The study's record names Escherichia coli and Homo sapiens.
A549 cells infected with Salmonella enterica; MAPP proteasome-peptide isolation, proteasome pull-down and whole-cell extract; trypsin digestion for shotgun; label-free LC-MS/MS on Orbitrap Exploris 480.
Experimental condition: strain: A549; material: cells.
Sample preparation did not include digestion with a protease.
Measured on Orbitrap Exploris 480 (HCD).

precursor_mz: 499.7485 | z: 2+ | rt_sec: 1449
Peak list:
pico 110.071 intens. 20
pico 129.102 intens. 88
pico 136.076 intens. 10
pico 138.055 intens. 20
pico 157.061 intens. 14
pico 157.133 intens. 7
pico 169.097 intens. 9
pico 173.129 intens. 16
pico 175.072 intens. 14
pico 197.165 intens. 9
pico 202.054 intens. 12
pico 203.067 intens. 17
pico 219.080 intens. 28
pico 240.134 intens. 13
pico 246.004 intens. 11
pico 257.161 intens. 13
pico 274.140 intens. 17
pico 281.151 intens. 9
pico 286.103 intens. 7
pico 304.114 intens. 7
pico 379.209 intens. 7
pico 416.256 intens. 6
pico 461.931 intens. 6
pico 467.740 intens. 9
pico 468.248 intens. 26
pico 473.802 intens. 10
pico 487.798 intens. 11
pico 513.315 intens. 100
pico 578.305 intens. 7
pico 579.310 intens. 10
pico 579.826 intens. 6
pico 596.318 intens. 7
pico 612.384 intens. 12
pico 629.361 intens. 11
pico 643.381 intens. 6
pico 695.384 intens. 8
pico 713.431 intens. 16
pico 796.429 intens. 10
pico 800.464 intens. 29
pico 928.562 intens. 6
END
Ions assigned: imm(H) 110.071; a2+ 175.072; b2+ 203.067; b3-H2O+ 286.103; b3+ 304.114; y5+ 596.318; y6+ 695.384; y7+ 796.429
Possible identities:
1. SDTVQHLQA	0.99
Molecular formula: C41H67N13O16 | Share of listed intensity explained: 14% | Backbone bonds with an ion: 3 of 8 | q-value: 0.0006 | Protein's organism: Homo sapiens | Neutral mass: 997.482 Da | Order not fixed by the main ion series: S1-D2, Q5-A9
Looks chimeric with: KIVTEKSTVPVRAA (3+), giving y5+ 513.315; y6+ 612.384; y7+ 713.431; y8+ 800.464; y9+ 928.562